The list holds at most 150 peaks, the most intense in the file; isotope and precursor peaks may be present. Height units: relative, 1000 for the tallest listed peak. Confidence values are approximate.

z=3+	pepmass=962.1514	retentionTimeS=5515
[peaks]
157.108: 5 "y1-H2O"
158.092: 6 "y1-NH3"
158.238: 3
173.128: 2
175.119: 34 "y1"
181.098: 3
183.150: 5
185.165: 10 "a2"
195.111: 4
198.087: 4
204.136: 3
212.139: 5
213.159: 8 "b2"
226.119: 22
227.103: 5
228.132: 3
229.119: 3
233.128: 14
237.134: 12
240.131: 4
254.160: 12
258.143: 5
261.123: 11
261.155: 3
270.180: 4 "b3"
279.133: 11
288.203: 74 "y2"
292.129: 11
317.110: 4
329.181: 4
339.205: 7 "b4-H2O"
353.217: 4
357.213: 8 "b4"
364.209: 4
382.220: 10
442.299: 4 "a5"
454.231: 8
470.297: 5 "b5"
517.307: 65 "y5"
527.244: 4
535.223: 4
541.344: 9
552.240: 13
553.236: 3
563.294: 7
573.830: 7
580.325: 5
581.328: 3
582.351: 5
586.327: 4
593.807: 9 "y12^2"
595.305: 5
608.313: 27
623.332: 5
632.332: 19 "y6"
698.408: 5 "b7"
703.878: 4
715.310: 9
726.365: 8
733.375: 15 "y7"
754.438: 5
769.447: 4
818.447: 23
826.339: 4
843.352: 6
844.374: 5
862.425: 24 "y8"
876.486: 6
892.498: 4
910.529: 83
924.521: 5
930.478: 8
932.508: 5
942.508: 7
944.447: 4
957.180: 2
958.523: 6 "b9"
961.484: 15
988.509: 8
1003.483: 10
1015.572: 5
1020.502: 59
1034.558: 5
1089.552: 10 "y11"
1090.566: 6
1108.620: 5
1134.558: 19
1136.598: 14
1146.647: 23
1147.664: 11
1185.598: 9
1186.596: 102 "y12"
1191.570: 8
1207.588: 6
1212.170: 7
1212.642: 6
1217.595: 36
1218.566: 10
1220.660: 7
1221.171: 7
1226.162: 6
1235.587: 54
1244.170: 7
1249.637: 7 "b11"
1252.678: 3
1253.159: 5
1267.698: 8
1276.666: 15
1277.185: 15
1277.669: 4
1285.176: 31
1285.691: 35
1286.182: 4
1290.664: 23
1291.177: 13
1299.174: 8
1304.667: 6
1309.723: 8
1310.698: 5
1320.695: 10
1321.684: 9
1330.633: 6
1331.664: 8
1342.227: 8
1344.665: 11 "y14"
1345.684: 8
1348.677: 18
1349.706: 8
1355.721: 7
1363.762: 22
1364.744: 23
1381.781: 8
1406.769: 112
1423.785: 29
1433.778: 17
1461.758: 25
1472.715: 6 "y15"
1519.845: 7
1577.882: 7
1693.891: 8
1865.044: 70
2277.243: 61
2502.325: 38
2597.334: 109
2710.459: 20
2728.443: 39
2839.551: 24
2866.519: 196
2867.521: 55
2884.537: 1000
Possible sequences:
#1 LVGSIVEPYYQYQSAPGAVETN[+0.9840]SAALR [strong]
Mods: deamidation on N22
Molecular formula: C129H198N32O43
Precursor mass error: +1.1 ppm
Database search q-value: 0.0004

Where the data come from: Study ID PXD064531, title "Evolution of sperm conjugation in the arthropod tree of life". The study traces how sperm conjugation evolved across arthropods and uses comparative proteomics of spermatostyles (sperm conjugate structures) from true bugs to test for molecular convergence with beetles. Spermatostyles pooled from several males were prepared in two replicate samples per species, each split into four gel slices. Sample conditions: organism: Cuerna striata; material: spermatostyles (pooled from several males); extract: SDS-PAGE gel slice, in-gel tryptic digest; fraction: gel slice 2. Protease: trypsin. MS used: Orbitrap Fusion Lumos.